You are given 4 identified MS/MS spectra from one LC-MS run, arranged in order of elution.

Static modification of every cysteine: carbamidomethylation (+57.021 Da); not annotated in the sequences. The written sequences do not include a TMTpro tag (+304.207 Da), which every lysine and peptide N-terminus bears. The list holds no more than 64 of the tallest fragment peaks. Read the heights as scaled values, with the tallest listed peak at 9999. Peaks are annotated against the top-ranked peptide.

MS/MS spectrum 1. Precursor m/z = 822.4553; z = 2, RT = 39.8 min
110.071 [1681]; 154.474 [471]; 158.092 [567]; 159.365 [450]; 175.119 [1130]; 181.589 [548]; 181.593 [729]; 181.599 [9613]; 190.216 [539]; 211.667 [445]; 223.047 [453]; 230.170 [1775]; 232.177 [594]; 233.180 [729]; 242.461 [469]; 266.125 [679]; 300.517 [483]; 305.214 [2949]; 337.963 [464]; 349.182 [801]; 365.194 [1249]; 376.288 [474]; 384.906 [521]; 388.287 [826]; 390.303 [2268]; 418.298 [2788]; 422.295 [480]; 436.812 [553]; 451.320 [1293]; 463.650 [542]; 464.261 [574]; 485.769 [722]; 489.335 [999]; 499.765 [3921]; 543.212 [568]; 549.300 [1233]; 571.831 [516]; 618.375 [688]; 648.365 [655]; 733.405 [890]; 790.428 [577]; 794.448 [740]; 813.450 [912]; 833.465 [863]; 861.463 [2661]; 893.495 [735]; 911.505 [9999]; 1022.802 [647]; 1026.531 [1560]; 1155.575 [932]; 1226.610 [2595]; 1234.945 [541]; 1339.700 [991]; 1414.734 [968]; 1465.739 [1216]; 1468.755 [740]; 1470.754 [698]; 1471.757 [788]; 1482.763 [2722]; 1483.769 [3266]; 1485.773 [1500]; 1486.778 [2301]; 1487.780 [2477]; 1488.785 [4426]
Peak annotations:
175.119 → y1
349.182 → y3
911.505 → y9
1026.531 → y10
1155.575 → y11
1226.610 → y12
418.298 → b1
489.335 → b2
618.375 → b3
733.405 → b4
790.428 → b5
861.463 → b6
499.765 → b7 2+
549.300 → b8 2+
648.365 → b10 2+
158.092 → y1-NH3
893.495 → y9-H2O
390.303 → a1
833.465 → a6
813.450 → prec-H2O 2+
266.125 → internal GAH
365.194 → internal GAHV
110.071 → immonium H
305.214 → whole tag
ID: LAEDGAHVVVSSR
Chance of being right: 99%
Share of listed intensity explained: 47%; Protein: Dehydrogenase/reductase SDR family member 4 (Dhrs4, Q99LB2); Precursor neutral mass: 1642.896 Da; Stretches of unproven order: none

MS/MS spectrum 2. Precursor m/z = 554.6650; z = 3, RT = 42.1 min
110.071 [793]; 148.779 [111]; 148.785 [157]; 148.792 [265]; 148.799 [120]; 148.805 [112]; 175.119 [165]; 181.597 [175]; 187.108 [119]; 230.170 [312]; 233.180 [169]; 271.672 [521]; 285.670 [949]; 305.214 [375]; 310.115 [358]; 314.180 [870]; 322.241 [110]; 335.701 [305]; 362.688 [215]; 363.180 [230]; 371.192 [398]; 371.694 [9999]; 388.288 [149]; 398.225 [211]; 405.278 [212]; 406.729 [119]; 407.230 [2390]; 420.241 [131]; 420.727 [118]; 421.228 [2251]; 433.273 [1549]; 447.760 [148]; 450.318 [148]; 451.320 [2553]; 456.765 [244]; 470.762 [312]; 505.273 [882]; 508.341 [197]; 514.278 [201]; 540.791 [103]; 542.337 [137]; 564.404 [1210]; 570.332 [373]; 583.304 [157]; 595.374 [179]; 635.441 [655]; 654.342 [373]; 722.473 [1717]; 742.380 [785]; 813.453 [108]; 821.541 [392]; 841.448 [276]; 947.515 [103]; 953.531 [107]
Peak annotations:
451.320 → y1
564.404 → y2
635.441 → y3
722.473 → y4
821.541 → y5
433.273 → b1
570.332 → b2
285.670 → b2 2+
314.180 → b3 2+
742.380 → b4
371.694 → b4 2+
841.448 → b5
421.228 → b5 2+
470.762 → b6 2+
514.278 → b7 2+
362.688 → b4-H2O 2+
363.180 → b4-NH3 2+
505.273 → b7-H2O 2+
540.791 → b8-H2O 2+
405.278 → a1
542.337 → a2
813.453 → a5
187.108 → internal VS
310.115 → internal HGD
371.192 → internal GDVV
110.071 → immonium H
305.214 → whole tag
ID: QHGDVVSAIK
Chance of being right: 99%
Share of listed intensity explained: 79%; Protein: Na(+)/H(+) exchange regulatory cofactor NHE-RF1 (Nherf1, P70441); Precursor neutral mass: 1660.973 Da; Stretches of unproven order: none

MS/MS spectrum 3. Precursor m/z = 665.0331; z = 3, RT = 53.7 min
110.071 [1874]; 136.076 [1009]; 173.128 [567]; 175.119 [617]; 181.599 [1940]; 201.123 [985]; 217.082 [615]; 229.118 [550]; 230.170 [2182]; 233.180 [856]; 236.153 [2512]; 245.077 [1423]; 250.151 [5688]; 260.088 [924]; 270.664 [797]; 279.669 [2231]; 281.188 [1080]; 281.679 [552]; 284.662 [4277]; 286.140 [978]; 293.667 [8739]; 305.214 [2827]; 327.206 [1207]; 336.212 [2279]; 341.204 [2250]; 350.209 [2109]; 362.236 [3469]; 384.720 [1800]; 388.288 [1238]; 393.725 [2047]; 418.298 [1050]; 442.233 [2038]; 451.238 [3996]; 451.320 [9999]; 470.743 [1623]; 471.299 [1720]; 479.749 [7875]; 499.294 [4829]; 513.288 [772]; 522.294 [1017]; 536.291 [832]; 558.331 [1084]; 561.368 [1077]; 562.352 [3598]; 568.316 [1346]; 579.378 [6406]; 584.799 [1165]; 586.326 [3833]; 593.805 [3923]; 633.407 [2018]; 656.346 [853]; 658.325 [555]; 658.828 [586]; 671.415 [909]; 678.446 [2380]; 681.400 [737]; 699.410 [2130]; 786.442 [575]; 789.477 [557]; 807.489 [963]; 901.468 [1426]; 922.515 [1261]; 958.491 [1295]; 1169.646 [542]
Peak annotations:
451.320 → y1
579.378 → y2
678.446 → y3
807.489 → y4
922.515 → y5
362.236 → b1
499.294 → b2
250.151 → b2 2+
586.326 → b3
293.667 → b3 2+
699.410 → b4
350.209 → b4 2+
786.442 → b5
393.725 → b5 2+
901.468 → b6
451.238 → b6 2+
958.491 → b7
479.749 → b7 2+
536.291 → b8 2+
593.805 → b9 2+
658.325 → b10 2+
561.368 → y2-H2O
562.352 → y2-NH3
281.679 → y2-NH3 2+
789.477 → y4-H2O
568.316 → b3-H2O
284.662 → b3-H2O 2+
681.400 → b4-H2O
341.204 → b4-H2O 2+
384.720 → b5-H2O 2+
442.233 → b6-H2O 2+
470.743 → b7-H2O 2+
584.799 → b9-H2O 2+
471.299 → a2
558.331 → a3
671.415 → a4
173.128 → internal SL-CO
201.123 → internal SL
217.082 → internal DE-CO
229.118 → internal LD
245.077 → internal DE
260.088 → internal SDG
286.140 → internal DGL
110.071 → immonium H
305.214 → whole tag
658.828 → b10 2+ M+1
ID: GHSLSDGLDEVQK
Chance of being right: 99%
Share of listed intensity explained: 82%; Protein: Metaxin-2 (Mtx2, O88441); Precursor neutral mass: 1992.077 Da; Stretches of unproven order: none

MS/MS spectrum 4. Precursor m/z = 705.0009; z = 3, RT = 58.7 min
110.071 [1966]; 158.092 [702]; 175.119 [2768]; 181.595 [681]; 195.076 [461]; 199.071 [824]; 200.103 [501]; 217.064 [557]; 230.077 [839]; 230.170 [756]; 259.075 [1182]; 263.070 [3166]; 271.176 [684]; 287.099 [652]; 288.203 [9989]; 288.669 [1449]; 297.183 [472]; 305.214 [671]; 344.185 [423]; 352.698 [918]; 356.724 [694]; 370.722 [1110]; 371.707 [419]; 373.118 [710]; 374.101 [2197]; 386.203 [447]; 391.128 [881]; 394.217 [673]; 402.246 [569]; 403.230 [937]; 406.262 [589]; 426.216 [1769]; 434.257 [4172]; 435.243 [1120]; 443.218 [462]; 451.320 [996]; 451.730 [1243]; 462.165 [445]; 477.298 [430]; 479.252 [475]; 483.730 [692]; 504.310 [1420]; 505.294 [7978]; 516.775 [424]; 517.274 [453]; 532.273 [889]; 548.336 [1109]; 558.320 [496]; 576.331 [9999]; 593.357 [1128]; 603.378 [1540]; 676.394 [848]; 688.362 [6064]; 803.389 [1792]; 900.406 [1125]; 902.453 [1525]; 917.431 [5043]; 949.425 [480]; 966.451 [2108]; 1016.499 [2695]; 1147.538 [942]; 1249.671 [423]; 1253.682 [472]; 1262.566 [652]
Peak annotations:
175.119 → y1
288.203 → y2
403.230 → y3
532.273 → y4
688.362 → y6
803.389 → y7
917.431 → y8
1016.499 → y9
1147.538 → y10
1262.566 → y11
434.257 → b1
505.294 → b2
576.331 → b3
966.451 → b6
158.092 → y1-NH3
271.176 → y2-NH3
386.203 → y3-NH3
900.406 → y8-NH3
558.320 → b3-H2O
902.453 → b6-CH4SO
949.425 → b6-NH3
406.262 → a1
477.298 → a2
548.336 → a3
200.103 → internal AQ
230.077 → internal ND
263.070 → internal M(+15.99)D
287.099 → internal NDG
391.128 → internal QM(+15.99)D
462.165 → internal AQM(+15.99)D
305.214 → whole tag
ID: EAAQM(+15.99)DMVNDGVEDLR
Chance of being right: 99%
Share of listed intensity explained: 71%; Protein: Glutathione S-transferase P 1 (Gstp1, P19157); Precursor neutral mass: 2111.981 Da; Stretches of unproven order: Q4-M5, G11-V12

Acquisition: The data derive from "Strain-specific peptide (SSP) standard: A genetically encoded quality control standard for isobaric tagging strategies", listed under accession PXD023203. Origin (species): Mus musculus. Proteins were cut into peptides with trypsin. Fragment spectra were generated by HCD and measured on Orbitrap Eclipse.